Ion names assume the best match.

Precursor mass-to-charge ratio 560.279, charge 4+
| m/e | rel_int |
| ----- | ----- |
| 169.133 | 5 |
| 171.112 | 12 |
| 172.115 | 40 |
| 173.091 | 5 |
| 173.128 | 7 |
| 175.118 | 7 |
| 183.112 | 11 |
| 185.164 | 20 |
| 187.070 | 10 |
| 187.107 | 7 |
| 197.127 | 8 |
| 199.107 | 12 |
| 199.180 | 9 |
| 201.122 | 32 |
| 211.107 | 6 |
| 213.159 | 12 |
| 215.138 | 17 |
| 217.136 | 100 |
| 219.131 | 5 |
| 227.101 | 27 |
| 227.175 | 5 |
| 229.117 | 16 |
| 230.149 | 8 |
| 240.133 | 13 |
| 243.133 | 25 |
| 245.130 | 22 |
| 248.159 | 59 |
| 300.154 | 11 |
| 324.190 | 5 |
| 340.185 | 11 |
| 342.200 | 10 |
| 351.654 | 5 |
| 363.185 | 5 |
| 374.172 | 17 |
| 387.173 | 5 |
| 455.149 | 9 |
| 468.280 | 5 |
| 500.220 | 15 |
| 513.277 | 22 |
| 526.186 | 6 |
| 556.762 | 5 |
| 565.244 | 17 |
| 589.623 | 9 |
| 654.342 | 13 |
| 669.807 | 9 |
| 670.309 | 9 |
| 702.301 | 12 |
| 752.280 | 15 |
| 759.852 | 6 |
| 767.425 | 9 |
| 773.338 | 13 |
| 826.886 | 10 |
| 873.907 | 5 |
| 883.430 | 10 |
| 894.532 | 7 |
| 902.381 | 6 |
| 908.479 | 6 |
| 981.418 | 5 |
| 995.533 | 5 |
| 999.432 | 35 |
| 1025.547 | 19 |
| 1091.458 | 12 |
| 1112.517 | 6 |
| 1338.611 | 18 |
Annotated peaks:
ion	m/z
a2	217.14
y2	248.16
y9	999.43
internal EV-CO	201.12
internal PE	227.10
internal LE	243.13
b2	245.13
internal VL-CO	185.16
y12	1338.61
internal LE-CO	215.14
y5	565.24
b3	374.17
internal EV	229.12
y9++	500.22
y7	773.34
internal LG	171.11
internal PE-CO	199.11
y6	702.30
internal VL	213.16
internal LGE	300.15
internal PEL	340.19
y16++	883.43
y15++	826.89
internal LEV	342.20
internal GE	187.07
y12++ isotope	670.31
internal HSDD	455.15
y12++	669.81
y2-H2O	230.15
y8	902.38
y10	1112.52
internal EV-H2O	211.11
y10++	556.76
y7++	387.17
internal LEV-H2O	324.19
y3	363.19
internal KPEL	468.28
y3-H2O++	173.09
y9-H2O	981.42
y6++	351.65
Suggested sequence: MLEVLGEKPELPEAHSDDTK [secure]
Modified residues: none; Chemical formula: C96H156N24O35S; Calculated mass: 2237.0886 Da; Intensity explained: 72%; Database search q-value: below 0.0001; Protein's organism: Sparus aurata; Stretches of unproven order: M1-L2, G6-K8, P9-E10, S16-D17, T19-K20

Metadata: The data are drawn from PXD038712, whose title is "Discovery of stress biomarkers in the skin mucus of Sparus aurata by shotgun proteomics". The material is from Sparus aurata. Experimental condition: material: skin mucus; treatment: repeated net-handling. For digestion, trypsin was used. Acquisition instrument: Q Exactive.